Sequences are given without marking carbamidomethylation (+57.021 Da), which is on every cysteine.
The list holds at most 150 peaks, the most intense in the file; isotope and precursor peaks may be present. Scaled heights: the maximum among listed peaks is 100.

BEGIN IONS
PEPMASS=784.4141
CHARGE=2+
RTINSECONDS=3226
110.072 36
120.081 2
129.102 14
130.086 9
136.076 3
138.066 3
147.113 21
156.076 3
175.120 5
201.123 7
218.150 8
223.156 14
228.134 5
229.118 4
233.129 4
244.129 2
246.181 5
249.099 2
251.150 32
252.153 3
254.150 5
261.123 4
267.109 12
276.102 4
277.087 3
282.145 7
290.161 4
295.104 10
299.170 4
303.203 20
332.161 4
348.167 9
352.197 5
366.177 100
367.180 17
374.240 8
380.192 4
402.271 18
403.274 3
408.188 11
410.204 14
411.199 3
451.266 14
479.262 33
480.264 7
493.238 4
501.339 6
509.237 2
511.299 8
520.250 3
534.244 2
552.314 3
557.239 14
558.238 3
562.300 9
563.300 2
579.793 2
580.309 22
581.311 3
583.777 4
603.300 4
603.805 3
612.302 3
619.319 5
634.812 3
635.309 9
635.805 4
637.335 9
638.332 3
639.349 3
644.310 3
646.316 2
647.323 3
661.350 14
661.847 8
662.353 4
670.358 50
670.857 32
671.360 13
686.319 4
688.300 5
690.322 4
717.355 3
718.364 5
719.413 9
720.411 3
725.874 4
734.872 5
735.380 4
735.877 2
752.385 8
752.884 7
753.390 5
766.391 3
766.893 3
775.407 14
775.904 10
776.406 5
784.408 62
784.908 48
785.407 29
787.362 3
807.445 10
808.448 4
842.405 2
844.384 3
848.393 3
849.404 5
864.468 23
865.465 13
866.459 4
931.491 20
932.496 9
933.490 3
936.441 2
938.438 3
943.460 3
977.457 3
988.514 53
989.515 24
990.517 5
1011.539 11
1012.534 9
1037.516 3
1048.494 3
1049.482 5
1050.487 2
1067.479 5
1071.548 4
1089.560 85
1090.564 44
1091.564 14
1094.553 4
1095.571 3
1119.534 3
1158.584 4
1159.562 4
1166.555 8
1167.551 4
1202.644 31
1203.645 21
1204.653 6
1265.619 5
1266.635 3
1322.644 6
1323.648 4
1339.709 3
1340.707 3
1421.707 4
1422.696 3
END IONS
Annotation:
147.113	y1 +K
246.181	y2 +V
303.203	y3 +G
402.271	y4 +V
501.339	y5 +V
719.413	y7 +SM
931.491	y9 +PD
988.514	y10 +G
1089.560	y11 +T
1202.644	y12 +L
1339.709	y13 +H
670.358	y13(2+)
734.872	y14(2+) +E
229.118	b2 +VE
366.177	b3 +H
479.262	b4 +L
580.309	b5 +T
637.335	b6 +G
849.404	b8 +PD
936.441	b9 +S
1067.479	b10 +M
534.244	b10(2+)
1166.555	b11 +V
583.777	b11(2+)
1265.619	b12 +V
1322.644	b13 +G
1421.707	b14 +V
129.102	y1-H2O
130.086	y1-NH3
1071.548	y11-H2O
661.350	y13-H2O(2+)
725.874	y14-H2O(2+)
348.167	b3-H2O
562.300	b5-H2O
619.319	b6-H2O
201.123	a2
451.266	a4
552.314	a5
775.407	parent-H2O(2+)
784.408	parent(2+)
223.156	internal HL-CO
249.099	internal EH-H2O
251.150	internal HL
267.109	internal EH
352.197	internal HLT
380.192	internal EHL
110.072	H immonium
252.153	internal HL isotope
367.180	b3 isotope
403.274	y4 isotope
480.264	b4 isotope
563.300	b5-H2O isotope
581.311	b5 isotope
638.332	b6 isotope
661.847	y13-H2O(2+) isotope
662.353	y13-H2O(2+) 2nd isotope
670.857	y13(2+) isotope
671.360	y13(2+) 2nd isotope
720.411	y7 isotope
735.380	y14(2+) isotope
735.877	y14(2+) 2nd isotope
775.904	parent-H2O(2+) isotope
776.406	parent-H2O(2+) 2nd isotope
784.908	parent(2+) isotope
785.407	parent(2+) 2nd isotope
932.496	y9 isotope
989.515	y10 isotope
990.517	y10 2nd isotope
1090.564	y11 isotope
1091.564	y11 2nd isotope
1167.551	b11 isotope
1203.645	y12 isotope
1204.653	y12 2nd isotope
1323.648	b13 isotope
1340.707	y13 isotope
Call: VEHLTGPDSMVVGVK (confident)
Modifications: none; Elemental formula: C68H114N18O22S; Monoisotopic mass: 1566.8076 Da; Precursor error: +3.9 ppm; Order not shown by the fragments: P7-D8

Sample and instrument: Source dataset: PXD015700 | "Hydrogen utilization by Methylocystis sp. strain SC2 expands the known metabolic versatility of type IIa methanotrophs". The specimen is from Methylocystis hydrogenophila. The sample: strain: SC2; material: cells. Digestion of the proteins employed trypsin. Recorded on Q Exactive.